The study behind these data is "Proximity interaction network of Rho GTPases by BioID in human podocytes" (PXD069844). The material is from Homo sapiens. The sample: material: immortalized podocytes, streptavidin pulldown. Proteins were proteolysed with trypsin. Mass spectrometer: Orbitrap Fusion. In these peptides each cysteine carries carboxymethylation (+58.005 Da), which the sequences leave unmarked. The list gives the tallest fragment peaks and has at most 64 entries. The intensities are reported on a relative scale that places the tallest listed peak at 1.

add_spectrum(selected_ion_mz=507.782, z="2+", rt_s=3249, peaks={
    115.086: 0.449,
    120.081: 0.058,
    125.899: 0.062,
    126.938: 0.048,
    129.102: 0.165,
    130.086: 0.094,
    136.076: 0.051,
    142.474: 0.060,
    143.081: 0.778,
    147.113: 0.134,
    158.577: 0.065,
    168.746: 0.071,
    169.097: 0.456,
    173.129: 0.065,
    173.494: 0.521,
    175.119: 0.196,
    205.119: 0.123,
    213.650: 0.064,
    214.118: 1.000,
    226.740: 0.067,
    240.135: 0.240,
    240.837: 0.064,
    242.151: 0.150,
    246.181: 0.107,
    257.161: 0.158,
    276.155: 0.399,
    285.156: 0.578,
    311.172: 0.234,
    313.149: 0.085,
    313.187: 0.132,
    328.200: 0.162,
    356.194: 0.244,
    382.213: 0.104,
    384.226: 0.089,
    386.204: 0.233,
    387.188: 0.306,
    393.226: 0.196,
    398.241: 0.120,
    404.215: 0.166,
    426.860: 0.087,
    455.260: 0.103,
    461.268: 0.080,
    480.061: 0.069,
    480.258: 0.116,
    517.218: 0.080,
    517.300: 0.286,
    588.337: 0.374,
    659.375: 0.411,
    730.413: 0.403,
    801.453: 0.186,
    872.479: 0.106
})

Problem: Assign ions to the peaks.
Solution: [(115.086, "a2"), (129.102, "y1-H2O"), (130.086, "y1-NH3"), (143.081, "b2"), (147.113, "y1"), (214.118, "b3"), (242.151, "internal-AAV"), (257.161, "a4"), (285.156, "b4"), (313.187, "internal-AAAV"), (328.200, "a5"), (356.194, "b5"), (455.260, "b6"), (659.375, "y7"), (730.413, "y8"), (801.453, "y9"), (872.479, "y10")]

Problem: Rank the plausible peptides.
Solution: AAAAAVVAAGDK
Posterior probability: 99%

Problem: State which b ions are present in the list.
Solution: b2, b3, b4, b5 and b6.

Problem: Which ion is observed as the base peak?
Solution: For m/z 214.118, the assignment is b3: the first 3 residues (AAA), charge 1+.